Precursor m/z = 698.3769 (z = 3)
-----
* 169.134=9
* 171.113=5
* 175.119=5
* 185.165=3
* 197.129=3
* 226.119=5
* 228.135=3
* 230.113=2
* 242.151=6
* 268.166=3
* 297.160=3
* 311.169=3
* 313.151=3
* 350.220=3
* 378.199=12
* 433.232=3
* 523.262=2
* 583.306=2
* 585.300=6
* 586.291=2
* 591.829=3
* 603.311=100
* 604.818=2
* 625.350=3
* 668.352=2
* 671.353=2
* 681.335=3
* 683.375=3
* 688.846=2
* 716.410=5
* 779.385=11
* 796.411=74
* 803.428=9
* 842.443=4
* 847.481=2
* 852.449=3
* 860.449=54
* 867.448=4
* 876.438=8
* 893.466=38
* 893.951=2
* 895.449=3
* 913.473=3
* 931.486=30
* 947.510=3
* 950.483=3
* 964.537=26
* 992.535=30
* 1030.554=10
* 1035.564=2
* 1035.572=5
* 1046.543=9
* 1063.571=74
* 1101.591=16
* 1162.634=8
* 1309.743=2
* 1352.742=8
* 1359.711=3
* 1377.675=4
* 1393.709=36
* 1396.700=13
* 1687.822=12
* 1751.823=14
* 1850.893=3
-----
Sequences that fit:
* LVHFQGNPVAVAGSIPQSGSK, 99%
Mods: none | Formula: C93H149N27O28 | Calculated mass: 2092.1065 Da | Explained intensity: 79% | Bond coverage: 11 of 20 | Observed mass: 2092.109 Da | Order taken from the database: L1-H3, F4-Q5, G6-N7, S14-I15, P16-Q17, S18-K21
Peak assignments:
-----
* 169.134=9 "internal PV-CO"
* 171.113=5 "internal VA"
* 175.119=5 "?"
* 185.165=3 "a2+"
* 197.129=3 "internal PV"
* 226.119=5 "internal PQ"
* 228.135=3 "internal VAG"
* 230.113=2 "?"
* 242.151=6 "internal AVA"
* 268.166=3 "internal PVA"
* 297.160=3 "?"
* 311.169=3 "?"
* 313.151=3 "internal PQS"
* 350.220=3 "b3+"
* 378.199=12 "y4+"
* 433.232=3 "?"
* 523.262=2 "?"
* 583.306=2 "?"
* 585.300=6 "y6-H2O+"
* 586.291=2 "?"
* 591.829=3 "y13-H2O++"
* 603.311=100 "y6+"
* 604.818=2 "?"
* 625.350=3 "b5+"
* 668.352=2 "?"
* 671.353=2 "?"
* 681.335=3 "?"
* 683.375=3 "?"
* 688.846=2 "?"
* 716.410=5 "?"
* 779.385=11 "b7-NH3+"
* 796.411=74 "b7+"
* 803.428=9 "y8+"
* 842.443=4 "y9-H2O+"
* 847.481=2 "?"
* 852.449=3 "?"
* 860.449=54 "y9+"
* 867.448=4 "?"
* 876.438=8 "b8-NH3+"
* 893.466=38 "b8+"
* 893.951=2 "?"
* 895.449=3 "?"
* 913.473=3 "y10-H2O+"
* 931.486=30 "y10+"
* 947.510=3 "?"
* 950.483=3 "?"
* 964.537=26 "a9+"
* 992.535=30 "b9+"
* 1030.554=10 "y11+"
* 1035.564=2 "?"
* 1035.572=5 "a10+"
* 1046.543=9 "b10-NH3+"
* 1063.571=74 "b10+"
* 1101.591=16 "y12+"
* 1162.634=8 "b11+"
* 1309.743=2 "?"
* 1352.742=8 "?"
* 1359.711=3 "b14-H2O+"
* 1377.675=4 "?"
* 1393.709=36 "?"
* 1396.700=13 "?"
* 1687.822=12 "?"
* 1751.823=14 "?"
* 1850.893=3 "?"
-----

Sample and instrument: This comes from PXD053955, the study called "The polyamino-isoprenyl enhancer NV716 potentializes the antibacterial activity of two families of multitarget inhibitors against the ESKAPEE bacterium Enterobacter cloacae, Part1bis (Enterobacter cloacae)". The material is from Enterobacter cloacae. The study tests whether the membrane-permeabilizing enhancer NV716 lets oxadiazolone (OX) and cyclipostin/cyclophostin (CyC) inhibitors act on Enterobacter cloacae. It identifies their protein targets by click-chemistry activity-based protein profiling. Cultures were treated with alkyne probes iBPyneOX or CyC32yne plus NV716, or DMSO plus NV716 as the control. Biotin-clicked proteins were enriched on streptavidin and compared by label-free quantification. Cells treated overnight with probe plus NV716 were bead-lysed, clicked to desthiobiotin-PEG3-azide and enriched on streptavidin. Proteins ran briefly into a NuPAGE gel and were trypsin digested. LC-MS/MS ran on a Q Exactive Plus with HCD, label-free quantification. Recorded for this sample: strain: ATCC 23355; material: cell lysate; extract: streptavidin enrichment of click-labelled proteins. Protein digestion was performed with trypsin. Instrument of acquisition: Q Exactive Plus. The software merged each recognised isotope cluster into one peak at charge 1.